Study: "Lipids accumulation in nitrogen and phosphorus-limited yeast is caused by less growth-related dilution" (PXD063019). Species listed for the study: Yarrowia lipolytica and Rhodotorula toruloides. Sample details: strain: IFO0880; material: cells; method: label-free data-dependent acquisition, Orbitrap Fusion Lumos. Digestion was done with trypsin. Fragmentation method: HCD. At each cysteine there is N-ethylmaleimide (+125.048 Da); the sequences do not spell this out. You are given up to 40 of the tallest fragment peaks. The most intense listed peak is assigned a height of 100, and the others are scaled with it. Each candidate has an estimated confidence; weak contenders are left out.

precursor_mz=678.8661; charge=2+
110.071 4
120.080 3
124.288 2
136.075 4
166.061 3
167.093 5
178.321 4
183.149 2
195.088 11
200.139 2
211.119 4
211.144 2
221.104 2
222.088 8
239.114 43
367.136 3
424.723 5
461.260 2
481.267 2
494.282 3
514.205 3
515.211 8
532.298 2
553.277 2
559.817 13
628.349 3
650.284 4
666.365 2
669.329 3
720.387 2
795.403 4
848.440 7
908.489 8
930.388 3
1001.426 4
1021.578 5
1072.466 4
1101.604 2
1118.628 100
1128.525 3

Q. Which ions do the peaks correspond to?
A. 110.071 immonium H; 136.075 immonium Y; 183.149 internal-PL-28; 211.119 a2; 211.144 internal-PL; 221.104 b2-18; 239.114 b2; 553.277 y4; 559.817 y9(2+); 628.349 y10(2+); 666.365 y5; 795.403 y6; 908.489 y7; 1021.578 y8; 1101.604 y9-17; 1118.628 y9

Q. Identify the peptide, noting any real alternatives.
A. THPLLELTYNR
Probability correct: 99%